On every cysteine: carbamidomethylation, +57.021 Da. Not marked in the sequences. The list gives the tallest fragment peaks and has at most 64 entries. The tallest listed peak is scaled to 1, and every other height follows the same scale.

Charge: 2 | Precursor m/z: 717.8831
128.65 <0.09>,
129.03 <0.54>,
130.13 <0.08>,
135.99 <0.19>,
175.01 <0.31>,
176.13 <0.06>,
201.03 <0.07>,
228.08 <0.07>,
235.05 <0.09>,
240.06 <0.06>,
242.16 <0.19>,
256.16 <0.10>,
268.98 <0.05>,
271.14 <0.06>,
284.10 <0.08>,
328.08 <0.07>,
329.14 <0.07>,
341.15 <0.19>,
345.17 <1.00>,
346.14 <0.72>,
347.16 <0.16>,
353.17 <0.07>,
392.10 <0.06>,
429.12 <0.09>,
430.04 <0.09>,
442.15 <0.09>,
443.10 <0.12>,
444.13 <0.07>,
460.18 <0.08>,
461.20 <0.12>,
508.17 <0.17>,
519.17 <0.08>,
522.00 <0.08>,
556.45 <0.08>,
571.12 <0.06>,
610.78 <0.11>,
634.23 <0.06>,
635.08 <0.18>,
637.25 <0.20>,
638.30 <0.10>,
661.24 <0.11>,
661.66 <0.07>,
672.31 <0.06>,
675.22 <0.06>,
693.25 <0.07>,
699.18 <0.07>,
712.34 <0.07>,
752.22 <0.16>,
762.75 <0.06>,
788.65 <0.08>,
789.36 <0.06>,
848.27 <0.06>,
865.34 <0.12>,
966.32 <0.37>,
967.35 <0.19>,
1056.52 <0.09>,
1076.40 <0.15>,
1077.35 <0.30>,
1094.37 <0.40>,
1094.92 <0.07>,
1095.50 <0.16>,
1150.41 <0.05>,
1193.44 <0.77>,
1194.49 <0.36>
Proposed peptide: IKVQTLDEFADR
Assignment confidence: 0.99
Modifications: none
Calculated monoisotopic mass: 1433.7514 Da
Mass error: +0.1 ppm
Explained intensity: 42%
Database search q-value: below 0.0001
Protein: Fructose-1,6-bisphosphate aldolase (Tery_4099, Q10XB7)
Taxon: Trichodesmium erythraeum
Order taken from the database: F9-D11
Peaks accounted for:
128.65 <0.09> = n/a,
129.03 <0.54> = n/a,
130.13 <0.08> = n/a,
135.99 <0.19> = n/a,
175.01 <0.31> = y1,
176.13 <0.06> = n/a,
201.03 <0.07> = n/a,
228.08 <0.07> = n/a,
235.05 <0.09> = n/a,
240.06 <0.06> = n/a,
242.16 <0.19> = b2,
256.16 <0.10> = n/a,
268.98 <0.05> = n/a,
271.14 <0.06> = n/a,
284.10 <0.08> = n/a,
328.08 <0.07> = n/a,
329.14 <0.07> = n/a,
341.15 <0.19> = b3,
345.17 <1.00> = n/a,
346.14 <0.72> = n/a,
347.16 <0.16> = n/a,
353.17 <0.07> = n/a,
392.10 <0.06> = n/a,
429.12 <0.09> = n/a,
430.04 <0.09> = n/a,
442.15 <0.09> = n/a,
443.10 <0.12> = n/a,
444.13 <0.07> = n/a,
460.18 <0.08> = n/a,
461.20 <0.12> = n/a,
508.17 <0.17> = y4,
519.17 <0.08> = n/a,
522.00 <0.08> = n/a,
556.45 <0.08> = n/a,
571.12 <0.06> = n/a,
610.78 <0.11> = n/a,
634.23 <0.06> = n/a,
635.08 <0.18> = n/a,
637.25 <0.20> = y5,
638.30 <0.10> = y5 13C,
661.24 <0.11> = y11^2,
661.66 <0.07> = n/a,
672.31 <0.06> = n/a,
675.22 <0.06> = n/a,
693.25 <0.07> = n/a,
699.18 <0.07> = n/a,
712.34 <0.07> = n/a,
752.22 <0.16> = y6,
762.75 <0.06> = n/a,
788.65 <0.08> = n/a,
789.36 <0.06> = n/a,
848.27 <0.06> = y7-NH3,
865.34 <0.12> = y7,
966.32 <0.37> = y8,
967.35 <0.19> = y8 13C,
1056.52 <0.09> = b9-H2O,
1076.40 <0.15> = y9-H2O,
1077.35 <0.30> = y9-NH3,
1094.37 <0.40> = y9,
1094.92 <0.07> = n/a,
1095.50 <0.16> = n/a,
1150.41 <0.05> = n/a,
1193.44 <0.77> = y10,
1194.49 <0.36> = y10 13C

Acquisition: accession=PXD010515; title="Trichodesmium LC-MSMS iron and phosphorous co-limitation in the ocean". The sample was taken from Trichodesmium erythraeum IMS101. Recorded for this sample: strain: IMS101. Digestion was done with trypsin. Spectra were acquired on Orbitrap Fusion. Fragment tolerance: 0.5 m/z.